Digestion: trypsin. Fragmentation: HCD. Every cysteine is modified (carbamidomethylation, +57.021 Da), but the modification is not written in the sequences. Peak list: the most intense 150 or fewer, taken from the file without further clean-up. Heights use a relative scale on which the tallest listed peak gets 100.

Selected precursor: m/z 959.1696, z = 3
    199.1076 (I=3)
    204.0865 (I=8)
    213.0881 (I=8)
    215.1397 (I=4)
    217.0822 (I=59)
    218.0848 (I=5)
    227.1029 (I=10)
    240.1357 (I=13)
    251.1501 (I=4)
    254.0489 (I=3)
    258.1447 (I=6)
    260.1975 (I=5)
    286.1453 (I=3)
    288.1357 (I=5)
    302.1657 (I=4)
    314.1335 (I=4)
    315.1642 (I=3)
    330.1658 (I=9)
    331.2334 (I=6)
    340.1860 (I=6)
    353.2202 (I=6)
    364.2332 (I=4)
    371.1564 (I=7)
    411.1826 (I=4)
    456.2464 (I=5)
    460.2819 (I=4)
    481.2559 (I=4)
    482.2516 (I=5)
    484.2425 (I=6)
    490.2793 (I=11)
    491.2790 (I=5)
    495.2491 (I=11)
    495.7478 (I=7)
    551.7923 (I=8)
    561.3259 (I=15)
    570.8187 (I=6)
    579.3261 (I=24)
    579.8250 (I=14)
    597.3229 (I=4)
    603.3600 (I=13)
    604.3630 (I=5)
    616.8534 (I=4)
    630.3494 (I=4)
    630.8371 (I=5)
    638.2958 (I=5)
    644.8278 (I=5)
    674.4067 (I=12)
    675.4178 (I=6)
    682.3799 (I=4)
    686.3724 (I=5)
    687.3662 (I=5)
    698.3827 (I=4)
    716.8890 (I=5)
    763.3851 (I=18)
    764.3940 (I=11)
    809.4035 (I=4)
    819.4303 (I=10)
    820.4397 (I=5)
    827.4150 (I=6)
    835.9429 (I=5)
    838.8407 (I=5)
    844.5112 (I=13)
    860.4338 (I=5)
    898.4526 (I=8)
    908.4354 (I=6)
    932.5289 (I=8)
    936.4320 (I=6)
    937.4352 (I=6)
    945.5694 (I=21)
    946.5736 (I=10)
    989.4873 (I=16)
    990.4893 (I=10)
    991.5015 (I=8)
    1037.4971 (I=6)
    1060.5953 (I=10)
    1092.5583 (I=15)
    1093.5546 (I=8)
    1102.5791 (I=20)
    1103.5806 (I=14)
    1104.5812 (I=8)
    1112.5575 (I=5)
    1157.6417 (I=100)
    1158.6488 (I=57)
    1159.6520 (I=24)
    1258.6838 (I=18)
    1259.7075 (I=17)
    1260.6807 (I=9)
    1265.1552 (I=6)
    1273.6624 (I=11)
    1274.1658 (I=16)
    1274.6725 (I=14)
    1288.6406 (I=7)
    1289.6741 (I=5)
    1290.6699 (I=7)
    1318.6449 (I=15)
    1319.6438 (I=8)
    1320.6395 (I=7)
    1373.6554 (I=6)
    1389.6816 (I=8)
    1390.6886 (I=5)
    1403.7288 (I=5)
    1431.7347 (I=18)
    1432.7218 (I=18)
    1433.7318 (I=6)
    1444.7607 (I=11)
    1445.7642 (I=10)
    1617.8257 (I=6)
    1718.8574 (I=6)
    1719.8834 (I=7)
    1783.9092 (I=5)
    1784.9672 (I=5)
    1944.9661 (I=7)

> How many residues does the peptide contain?
It contains 26 residues.

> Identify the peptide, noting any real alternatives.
{"SEIPAAIHLCPEIWTPDTGLLTEALK": "99%"}

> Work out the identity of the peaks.
260.1975: y2, 331.2334: y3, 460.2819: y4, 561.3259: y5, 674.4067: y6, 844.5112: y8, 945.5694: y9, 1060.5953: y10, 1157.6417: y11, 579.3261: y11(2+), 1258.6838: y12, 1444.7607: y13, 1273.6624: y23(2+), 217.0822: b2, 330.1658: b3, 682.3799: b7, 819.4303: b8, 932.5289: b9, 1092.5583: b10, 1318.6449: b12, 1431.7347: b13, 1617.8257: b14, 809.4035: b14(2+), 1718.8574: b15, 570.8187: y11-NH3(2+), 1265.1552: y23-NH3(2+), 302.1657: a3, 1403.7288: a13, 199.1076: int TP, 213.0881: int PD, 215.1397: int LT, 227.1029: int PE, 240.1357: int PAA, 251.1501: int IH, 288.1357: int WT, 314.1335: int TPD, 340.1860: int EIP, 353.2202: int IPAA, 364.2332: int IHL, 371.1564: int PDTG, 411.1826: int HLC, 484.2425: int PDTGL, 490.2793: int PAAIH, 597.3229: int PDTGLL, 603.3600: int PAAIHL, 218.0848: b2 13C, 491.2790: int PAAIH 13C, 579.8250: y11(2+) 13C, 604.3630: int PAAIHL 13C, 820.4397: b8 13C, 946.5736: y9 13C, 1093.5546: b10 13C, 1158.6488: y11 13C, 1159.6520: y11 13C2, 1274.1658: y23(2+) 13C, 1274.6725: y23(2+) 13C2, 1319.6438: b12 13C, 1320.6395: b12 13C2, 1445.7642: y13 13C

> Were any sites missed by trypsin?
None were missed.

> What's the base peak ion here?
mz=1157.6417; ion=y11; description=the last 11 residues (PDTGLLTEALK), charge 1+

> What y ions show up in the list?
y2, y3, y4, y5, y6, y8, y9, y10, y11, y12, y13 and y23.

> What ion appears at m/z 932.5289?
You are looking at b9 at m/z 932.5289, which corresponds to the first 9 residues (SEIPAAIHL), charge 1+.